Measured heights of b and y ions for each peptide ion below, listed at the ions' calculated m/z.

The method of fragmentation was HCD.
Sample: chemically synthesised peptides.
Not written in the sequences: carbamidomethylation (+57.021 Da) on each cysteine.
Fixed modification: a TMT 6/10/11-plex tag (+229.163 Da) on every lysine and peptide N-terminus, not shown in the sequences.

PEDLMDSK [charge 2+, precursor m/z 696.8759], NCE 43
571.292=100(b3) 463.308=82(y2) 376.276=81(y1) 930.444=25(b6) 456.266=22(b2)
578.335=21(y3) 684.377=20(b4) 822.459=18(y5) 709.375=13(y4) 815.417=9(b5)
937.486=6(y6)

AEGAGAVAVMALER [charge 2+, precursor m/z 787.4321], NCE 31
175.119=100(y1) 430.250=74(b2) 301.207=53(b1) 856.473=50(b8) 1144.614=45(y12)
785.435=42(b7) 686.367=39(b6) 955.541=33(b9) 558.308=30(b4) 1016.556=27(y10)
1273.657=27(y13) 487.271=24(b3) 789.429=23(y7) 615.330=18(b5) 1087.593=18(y11)
1086.582=17(b10) 1157.619=16(b11) 888.497=14(y8) 488.283=13(y4) 619.323=12(y5)
544.300=11(y11²⁺) 1399.745=10(b13) 304.162=8(y2) 718.392=8(y6) 959.534=8(y9)
417.246=5(y3)

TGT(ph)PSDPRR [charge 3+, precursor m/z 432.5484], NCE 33
214.640=100(y3²⁺) 364.196=19(y6²⁺) 175.119=7(y1) 428.273=3(y3) 331.220=2(y2)
388.239=2(b2) 868.365=2(b6)

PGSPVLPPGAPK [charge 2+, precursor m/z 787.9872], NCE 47
473.328=100(y2) 471.276=66(b3) 667.398=38(b5) 384.244=33(b2) 376.276=25(y1)
698.440=24(y5) 795.493=16(y6) 601.387=11(y4) 780.482=10(b6) 544.366=8(y3)
568.329=5(b4) 327.223=2(b1) 398.250=2(y6²⁺)

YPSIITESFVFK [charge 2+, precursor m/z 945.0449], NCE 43
393.234=100(b1) 376.276=55(y1) 523.344=54(y2) 577.318=34(b3) 690.402=28(b4)
622.413=21(y3) 803.486=14(b5) 856.513=13(y5) 769.481=10(y4) 1086.603=10(y7)
490.286=8(b2) 1120.609=7(b8) 904.534=6(b6) 1033.577=6(b7) 985.556=5(y6)
1199.687=5(y8) 1496.856=4(y11) 1267.677=2(b9) 1366.746=1(b10)

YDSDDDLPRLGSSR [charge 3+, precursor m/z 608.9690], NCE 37
443.267=100(y8²⁺) 940.373=51(b6) 500.780=36(y9²⁺) 825.346=22(b5) 558.294=19(y10²⁺)
710.319=15(b4) 659.323=14(y12²⁺) 508.260=12(b2) 175.119=11(y1) 386.725=11(y7²⁺)
519.289=10(y5) 406.204=6(y4) 825.894=6(b13²⁺) 393.234=5(b1) 1053.457=5(b7)
595.292=4(b3) 716.837=4(y13²⁺) 653.809=2(b9²⁺) 782.378=1(b12²⁺) 885.526=1(y8)

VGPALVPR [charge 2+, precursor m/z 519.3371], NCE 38
667.434=100(b5) 709.436=70(y7) 554.350=66(b4) 329.239=57(b1) 272.172=56(y2)
766.502=46(b6) 175.119=37(y1) 386.260=27(b2) 652.414=20(y6) 555.361=13(y5)
371.240=9(y3) 484.324=7(y4) 483.313=2(b3) 326.711=1(y6²⁺)

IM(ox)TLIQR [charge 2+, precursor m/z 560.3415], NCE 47
175.119=100(y1) 529.346=43(y4) 343.254=33(b1) 591.337=17(b3) 630.393=17(y5)
303.178=13(y2) 490.290=10(b2) 416.262=7(y3) 704.421=7(b4)

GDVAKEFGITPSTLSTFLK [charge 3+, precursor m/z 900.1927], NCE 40
631.861=100(b8²⁺) 376.276=88(y1) 402.219=45(b2) 824.508=44(y5) 738.927=42(b10²⁺)
1222.724=41(y9) 688.403=39(b9²⁺) 489.360=34(y2) 737.476=28(y4) 636.428=25(y3)
603.350=24(b7²⁺) 529.816=23(b6²⁺) 1262.714=20(b8) 937.592=17(y6) 572.324=14(b4)
1058.625=14(b6) 1038.640=13(y7) 1375.799=13(b9) 501.287=11(b3) 1205.693=11(b7)
929.582=10(b5) 1323.772=10(y10) 465.295=9(b5²⁺) 830.969=9(b12²⁺) 881.493=9(b13²⁺)
1125.672=9(y8) 611.866=7(y9²⁺) 1476.846=5(b10) 287.192=4(b1) 787.453=4(b11²⁺)